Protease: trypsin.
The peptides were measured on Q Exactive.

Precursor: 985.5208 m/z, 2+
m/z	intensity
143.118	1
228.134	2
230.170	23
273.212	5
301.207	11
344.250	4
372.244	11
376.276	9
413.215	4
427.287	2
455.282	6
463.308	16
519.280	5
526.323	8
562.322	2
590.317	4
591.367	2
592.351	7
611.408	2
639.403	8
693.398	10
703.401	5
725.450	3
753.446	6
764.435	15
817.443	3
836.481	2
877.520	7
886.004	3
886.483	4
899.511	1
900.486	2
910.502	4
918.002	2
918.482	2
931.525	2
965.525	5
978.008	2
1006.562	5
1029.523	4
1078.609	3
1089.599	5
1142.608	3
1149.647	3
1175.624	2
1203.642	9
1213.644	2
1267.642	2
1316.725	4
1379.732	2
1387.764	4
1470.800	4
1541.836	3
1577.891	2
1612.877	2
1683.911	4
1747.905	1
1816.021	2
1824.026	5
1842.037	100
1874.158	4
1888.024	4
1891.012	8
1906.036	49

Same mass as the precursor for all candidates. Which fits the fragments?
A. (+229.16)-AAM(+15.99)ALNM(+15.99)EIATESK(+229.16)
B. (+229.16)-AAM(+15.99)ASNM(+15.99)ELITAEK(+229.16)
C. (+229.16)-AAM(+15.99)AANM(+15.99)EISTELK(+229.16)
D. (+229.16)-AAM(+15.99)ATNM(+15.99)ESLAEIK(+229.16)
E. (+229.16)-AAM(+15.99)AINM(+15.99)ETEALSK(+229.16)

Choice A ((+229.16)-AAM(+15.99)ALNM(+15.99)EIATESK(+229.16)).

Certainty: 0.99
Explained peaks:
376.28: y1
463.31: y2
592.35: y3
693.40: y4
764.44: y5
877.52: y6
1006.56: y7
1267.64: y9
301.21: b1
372.24: b2
519.28: b3
590.32: b4
703.40: b5
817.44: b6
1089.60: y8-CH4SO
1203.64: y9-CH4SO
1316.73: y10-CH4SO
1387.76: y11-CH4SO
455.28: b3-CH4SO
526.32: b4-CH4SO
639.40: b5-CH4SO
753.45: b6-CH4SO
900.49: b7-CH4SO
1029.52: b8-CH4SO
1142.61: b9-CH4SO
1213.64: b10-CH4SO
273.21: a1
344.25: a2
562.32: a4
230.17: whole tag